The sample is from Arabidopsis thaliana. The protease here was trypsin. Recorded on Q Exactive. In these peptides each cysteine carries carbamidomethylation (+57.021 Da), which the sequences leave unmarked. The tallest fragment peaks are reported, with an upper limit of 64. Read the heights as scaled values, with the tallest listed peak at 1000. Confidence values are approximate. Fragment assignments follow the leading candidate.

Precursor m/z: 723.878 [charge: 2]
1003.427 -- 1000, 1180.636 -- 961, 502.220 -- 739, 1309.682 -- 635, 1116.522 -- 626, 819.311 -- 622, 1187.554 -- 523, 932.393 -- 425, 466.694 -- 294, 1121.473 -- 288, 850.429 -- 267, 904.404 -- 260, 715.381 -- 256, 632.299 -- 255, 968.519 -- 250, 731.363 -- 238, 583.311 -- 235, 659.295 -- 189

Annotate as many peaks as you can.
466.694 is b7++ | 502.220 is b8++ | 819.311 is b6 | 904.404 is a7 | 932.393 is b7 | 1003.427 is b8 | 1116.522 is b9 | 1180.636 is y10 | 1187.554 is b10 | 1309.682 is y11

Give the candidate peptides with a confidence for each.
HETCYQIALAIK (0.99)

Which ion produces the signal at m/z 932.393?
The ion b7 accounts for m/z 932.393: the first 7 residues (HETCYQI), charge 1+.

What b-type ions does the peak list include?
b6, b7, b8, b9 and b10.

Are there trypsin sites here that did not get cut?
The peptide contains none.